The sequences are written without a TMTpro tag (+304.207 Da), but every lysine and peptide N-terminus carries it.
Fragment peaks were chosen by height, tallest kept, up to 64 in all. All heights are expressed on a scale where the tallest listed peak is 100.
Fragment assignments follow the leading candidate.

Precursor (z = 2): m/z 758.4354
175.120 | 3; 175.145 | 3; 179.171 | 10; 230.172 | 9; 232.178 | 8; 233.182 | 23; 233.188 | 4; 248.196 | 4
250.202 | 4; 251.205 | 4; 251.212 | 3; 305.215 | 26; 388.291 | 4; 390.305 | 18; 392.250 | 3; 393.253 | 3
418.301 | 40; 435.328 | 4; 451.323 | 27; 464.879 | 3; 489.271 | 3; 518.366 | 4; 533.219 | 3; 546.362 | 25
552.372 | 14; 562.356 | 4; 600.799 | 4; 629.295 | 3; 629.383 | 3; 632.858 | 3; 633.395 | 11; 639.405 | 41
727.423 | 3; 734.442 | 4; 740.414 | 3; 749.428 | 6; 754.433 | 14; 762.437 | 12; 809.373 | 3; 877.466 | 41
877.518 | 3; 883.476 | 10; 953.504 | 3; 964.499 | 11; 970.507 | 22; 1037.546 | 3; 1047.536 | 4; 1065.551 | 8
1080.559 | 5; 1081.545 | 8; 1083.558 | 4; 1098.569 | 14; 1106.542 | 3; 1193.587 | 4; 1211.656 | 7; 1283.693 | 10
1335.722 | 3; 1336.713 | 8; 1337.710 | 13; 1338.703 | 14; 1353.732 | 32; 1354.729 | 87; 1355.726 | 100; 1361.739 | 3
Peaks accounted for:
451.323 → y1
552.372 → y2
639.405 → y3
754.433 → y4
883.476 → y5
970.507 → y6
1098.569 → y7
418.301 → b1
546.362 → b2
633.395 → b3
762.437 → b4
877.466 → b5
964.499 → b6
1065.551 → b7
1080.559 → y7-H2O
1081.545 → y7-NH3
1047.536 → b7-H2O
390.305 → a1
518.366 → a2
734.442 → a4
1037.546 → a7
749.428 → parent-H2O^2
305.215 → intact tag
Candidate sequences:
1. LQSEDSTK	very high
Modifications: only the fixed ones
Formula: C52[13C]14H112N12[15N]4O23
Calculated monoisotopic mass: 1514.8437 Da
Error: +8.3 ppm
Cleavages seen: 7 of 7
Organism: Mus musculus
Precursor neutral mass: 1514.856 Da

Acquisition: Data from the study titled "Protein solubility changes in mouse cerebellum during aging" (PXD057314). Organism: Mus musculus. Sample conditions: run type: fraction series; material: cerebellum; fraction: 64. Proteins were proteolysed with trypsin. Data were collected with HCD fragmentation on Orbitrap Exploris 480.